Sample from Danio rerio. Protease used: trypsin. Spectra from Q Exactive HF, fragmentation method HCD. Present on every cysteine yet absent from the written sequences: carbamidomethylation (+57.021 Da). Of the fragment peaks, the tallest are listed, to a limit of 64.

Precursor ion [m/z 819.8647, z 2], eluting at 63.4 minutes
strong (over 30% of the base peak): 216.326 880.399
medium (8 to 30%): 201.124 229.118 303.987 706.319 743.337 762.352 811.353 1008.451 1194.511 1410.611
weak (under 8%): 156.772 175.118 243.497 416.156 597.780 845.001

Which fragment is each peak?
y1 +R at 175.118, y5 at 743.337, y6 +H at 880.399, y7 +Q at 1008.451, y8 +W at 1194.511, y8++ at 597.780, y10 +SE at 1410.611, y11++ +I at 762.352, b2 +DI at 229.118, a2 at 201.124, prec-NH3++ at 811.353

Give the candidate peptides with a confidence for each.
DISEWQHEEFYR
Confidence: 0.99
Competing matches: none in contention